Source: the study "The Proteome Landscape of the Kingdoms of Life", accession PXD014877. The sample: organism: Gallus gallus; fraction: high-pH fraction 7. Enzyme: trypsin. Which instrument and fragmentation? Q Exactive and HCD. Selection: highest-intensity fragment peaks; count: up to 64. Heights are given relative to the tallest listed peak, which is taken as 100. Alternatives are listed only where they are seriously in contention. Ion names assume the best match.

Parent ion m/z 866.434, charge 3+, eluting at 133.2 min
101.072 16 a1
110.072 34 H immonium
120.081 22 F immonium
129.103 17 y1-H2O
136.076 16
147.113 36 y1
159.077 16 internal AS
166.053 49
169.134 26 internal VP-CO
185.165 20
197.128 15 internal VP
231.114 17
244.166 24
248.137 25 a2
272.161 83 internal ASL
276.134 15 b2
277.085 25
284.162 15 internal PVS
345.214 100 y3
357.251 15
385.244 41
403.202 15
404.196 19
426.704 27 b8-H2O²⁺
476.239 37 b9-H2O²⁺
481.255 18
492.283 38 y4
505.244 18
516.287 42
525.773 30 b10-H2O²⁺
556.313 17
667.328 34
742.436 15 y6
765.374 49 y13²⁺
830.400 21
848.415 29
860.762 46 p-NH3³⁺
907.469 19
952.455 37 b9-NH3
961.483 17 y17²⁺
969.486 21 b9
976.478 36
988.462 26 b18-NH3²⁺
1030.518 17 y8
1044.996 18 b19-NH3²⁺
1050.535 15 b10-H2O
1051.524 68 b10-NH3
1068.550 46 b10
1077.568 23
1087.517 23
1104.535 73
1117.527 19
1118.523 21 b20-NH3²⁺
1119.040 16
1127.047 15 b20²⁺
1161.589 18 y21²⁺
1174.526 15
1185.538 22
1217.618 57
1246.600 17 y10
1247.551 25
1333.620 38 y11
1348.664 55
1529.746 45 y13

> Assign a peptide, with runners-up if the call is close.
* QFASLEHGVVPVSSEC(cam)QHLFPTK (confidence 99%)

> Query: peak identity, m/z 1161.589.
Ion: y21²⁺. m/z: 1161.589. Corresponds to the last 21 residues (ASLEHGVVPVSSECQHLFPTK), charge 2+.

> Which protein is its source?
THO complex subunit 5 homolog (THOC5, Q5ZJK1, Gallus gallus), residues 507 to 529 (other genes whose proteins hold it: 1).

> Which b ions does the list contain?
b2, b9, b10 and b20.